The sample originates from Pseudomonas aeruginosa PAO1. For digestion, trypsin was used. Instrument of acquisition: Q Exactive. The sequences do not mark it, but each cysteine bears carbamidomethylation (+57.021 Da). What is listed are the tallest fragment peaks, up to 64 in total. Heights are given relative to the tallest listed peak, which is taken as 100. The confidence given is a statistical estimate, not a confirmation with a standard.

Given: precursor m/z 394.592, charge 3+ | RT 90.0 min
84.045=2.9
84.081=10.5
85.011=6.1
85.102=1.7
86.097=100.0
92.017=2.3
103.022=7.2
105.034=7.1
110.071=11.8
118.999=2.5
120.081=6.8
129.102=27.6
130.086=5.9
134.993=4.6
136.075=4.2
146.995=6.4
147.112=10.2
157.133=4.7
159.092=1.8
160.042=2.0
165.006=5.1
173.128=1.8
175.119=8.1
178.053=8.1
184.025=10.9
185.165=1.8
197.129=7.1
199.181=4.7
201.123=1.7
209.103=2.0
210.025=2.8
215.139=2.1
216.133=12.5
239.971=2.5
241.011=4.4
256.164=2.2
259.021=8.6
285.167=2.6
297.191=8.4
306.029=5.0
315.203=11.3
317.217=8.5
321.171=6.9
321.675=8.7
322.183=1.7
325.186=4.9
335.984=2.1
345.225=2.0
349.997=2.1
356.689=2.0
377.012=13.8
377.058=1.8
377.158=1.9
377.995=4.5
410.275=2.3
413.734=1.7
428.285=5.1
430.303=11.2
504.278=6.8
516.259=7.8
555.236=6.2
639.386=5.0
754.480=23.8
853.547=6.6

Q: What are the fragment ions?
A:
- y1 +K, 147.112
- y3 +GI, 317.217
- y4 +I, 430.303
- y7 +PNI, 754.480
- y8 +V, 853.547
- b2 +LS, 201.123
- b4 +KV, 428.285
- b6 +PN, 639.386
- y1-18, 129.102
- y1-17, 130.086
- b4-18, 410.275
- a2, 173.128
- int SKV-18, 297.191
- int SKV, 315.203
- int PNI, 325.186
- Imm-K-17, 84.081
- Imm-L/I, 86.097

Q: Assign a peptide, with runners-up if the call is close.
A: LSKVPNIIGIK
Posterior probability: 99%

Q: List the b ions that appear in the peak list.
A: b2, b4 and b6.